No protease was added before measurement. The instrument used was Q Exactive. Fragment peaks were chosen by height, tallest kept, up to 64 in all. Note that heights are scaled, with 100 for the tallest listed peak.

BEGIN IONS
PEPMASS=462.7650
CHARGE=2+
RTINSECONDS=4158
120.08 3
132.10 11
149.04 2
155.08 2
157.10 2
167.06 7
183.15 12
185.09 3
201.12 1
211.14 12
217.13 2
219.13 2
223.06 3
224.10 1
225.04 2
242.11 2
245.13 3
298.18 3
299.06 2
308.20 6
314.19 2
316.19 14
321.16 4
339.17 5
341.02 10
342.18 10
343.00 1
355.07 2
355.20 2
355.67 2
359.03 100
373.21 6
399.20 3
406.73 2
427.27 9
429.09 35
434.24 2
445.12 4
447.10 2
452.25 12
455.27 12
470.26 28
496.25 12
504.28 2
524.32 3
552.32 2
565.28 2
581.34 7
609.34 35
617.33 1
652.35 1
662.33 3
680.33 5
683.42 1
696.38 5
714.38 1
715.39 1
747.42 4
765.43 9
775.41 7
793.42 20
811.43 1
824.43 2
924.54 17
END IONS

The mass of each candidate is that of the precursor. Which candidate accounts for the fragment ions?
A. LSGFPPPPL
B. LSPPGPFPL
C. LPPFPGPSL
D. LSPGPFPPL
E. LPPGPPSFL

C - LPPFPGPSL.

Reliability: 0.99
Explained peaks:
m/z 609.34: b(6)
m/z 470.26: y(5)
m/z 793.42: b(8)
m/z 316.19: y(3)
m/z 455.27: b(4)
m/z 211.14: b(2)
m/z 183.15: a(2)
m/z 496.25: PPFPG internal
m/z 452.25: y(5)-H2O
m/z 132.10: y(1)
m/z 342.18: PPF internal
m/z 765.43: a(8)
m/z 427.27: a(4)
m/z 581.34: a(6)
m/z 775.41: b(8)-H2O
m/z 373.21: y(4)
m/z 308.20: b(3)
m/z 696.38: y(7)-H2O
m/z 339.17: PGPS internal
m/z 185.09: PS internal
m/z 399.20: PFPG internal
m/z 120.08: imm F
m/z 245.13: PF internal
m/z 298.18: y(3)-H2O
m/z 524.32: a(5)
m/z 219.13: y(2)
m/z 217.13: PF-CO internal
m/z 155.08: PG internal
m/z 355.20: y(4)-H2O
m/z 242.11: GPS internal
m/z 157.10: PS-CO internal
m/z 552.32: b(5)
m/z 617.33: y(6)
m/z 714.38: y(7)
m/z 811.43: y(8)
m/z 224.10: GPS-H2O internal
m/z 201.12: y(2)-H2O